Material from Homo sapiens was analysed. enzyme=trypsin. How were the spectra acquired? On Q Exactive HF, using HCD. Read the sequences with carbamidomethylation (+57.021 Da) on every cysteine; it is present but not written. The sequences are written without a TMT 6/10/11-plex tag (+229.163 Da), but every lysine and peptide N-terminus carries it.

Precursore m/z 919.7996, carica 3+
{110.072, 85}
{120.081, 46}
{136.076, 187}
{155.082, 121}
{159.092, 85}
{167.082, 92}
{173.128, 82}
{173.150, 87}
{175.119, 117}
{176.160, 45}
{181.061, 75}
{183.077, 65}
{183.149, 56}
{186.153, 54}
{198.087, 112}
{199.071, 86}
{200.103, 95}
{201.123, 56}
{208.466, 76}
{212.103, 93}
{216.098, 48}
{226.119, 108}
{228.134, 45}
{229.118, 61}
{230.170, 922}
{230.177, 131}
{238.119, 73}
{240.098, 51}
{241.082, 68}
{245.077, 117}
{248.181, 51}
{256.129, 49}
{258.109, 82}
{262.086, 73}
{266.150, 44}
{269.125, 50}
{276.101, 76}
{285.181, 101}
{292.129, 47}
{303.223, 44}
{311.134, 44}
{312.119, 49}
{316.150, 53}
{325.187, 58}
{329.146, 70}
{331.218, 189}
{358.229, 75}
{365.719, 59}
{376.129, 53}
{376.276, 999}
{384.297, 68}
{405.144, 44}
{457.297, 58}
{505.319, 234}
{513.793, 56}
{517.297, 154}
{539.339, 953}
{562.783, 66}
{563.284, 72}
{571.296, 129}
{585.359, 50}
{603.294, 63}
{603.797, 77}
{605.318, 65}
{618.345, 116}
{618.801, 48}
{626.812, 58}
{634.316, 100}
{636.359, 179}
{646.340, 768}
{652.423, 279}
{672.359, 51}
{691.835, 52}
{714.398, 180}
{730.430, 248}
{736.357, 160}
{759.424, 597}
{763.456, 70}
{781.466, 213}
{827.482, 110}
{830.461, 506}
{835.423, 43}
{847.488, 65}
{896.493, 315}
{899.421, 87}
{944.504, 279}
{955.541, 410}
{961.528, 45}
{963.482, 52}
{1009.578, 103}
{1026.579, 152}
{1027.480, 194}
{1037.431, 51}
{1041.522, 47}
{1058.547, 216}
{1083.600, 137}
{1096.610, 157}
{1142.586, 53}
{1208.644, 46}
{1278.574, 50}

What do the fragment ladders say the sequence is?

Precursor neutral mass is 2756.377 Da (m/z 919.7996, charge state 3+).

Take water plus a proton (19.018) as the start and read the y series from the C-terminus:
y1 376.276: +357.258 = K(+229.16)
y2 539.339: +163.063 = Y
y3 652.423: +113.084 = L/I
y4 781.466: +129.043 = E
y5 896.493: +115.027 = D
y6 1009.578: +113.085 = L/I
y7 1096.610: +87.032 = S
MH+ exceeds the last y ion by 1660.77, corresponding to a gap that this step does not resolve

b ladder, starting at 1.007 for a proton, read from the N-terminus:
b1 331.218: +330.211 = T with the terminal +229.16
b2 517.297: +186.079 = W
b3 646.340: +129.043 = E
b4 759.424: +113.084 = L/I
b5 830.461: +71.037 = A
b6 944.504: +114.043 = N
b7 1058.547: +114.043 = N

The complement of y 1096.610 lies 603.23 from b 1058.547: a gap that this step does not resolve

These singly charged ions give only part of the sequence: TWELANN<603.23>SLDELYK. Each L may be isoleucine.

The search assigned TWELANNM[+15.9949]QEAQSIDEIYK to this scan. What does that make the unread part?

M[+15.9949]QEAQ weighs 603.232, for the gap of 603.23.
Total: 2756.373 Da calculated, 2756.377 Da from the precursor.

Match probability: 99%
Fragment ions:
- 376.276: y1
- 539.339: y2
- 652.423: y3
- 781.466: y4
- 896.493: y5
- 1009.578: y6
- 1096.610: y7
- 331.218: b1
- 517.297: b2
- 646.340: b3
- 759.424: b4
- 830.461: b5
- 944.504: b6
- 1058.547: b7
- 763.456: y4-18
- 1041.522: b7-17
- 303.223: a1
- 618.345: a3
- 173.128: SI-28 internal
- 198.087: QS-18 internal
- 200.103: AQ internal
- 201.123: SI internal
- 216.098: QS internal
- 229.118: ID internal
- 240.098: QE-18 internal
- 245.077: DE internal
- 258.109: QE internal
- 262.086: NM[+15.9949] internal
- 276.101: M[+15.9949]Q internal
- 311.134: QEA-18 internal
- 316.150: SID internal
- 329.146: QEA internal
- 376.129: NNM[+15.9949] internal
- 405.144: M[+15.9949]QE internal
- 136.076: immonium Y
- 159.092: immonium W
- 230.170: intact tag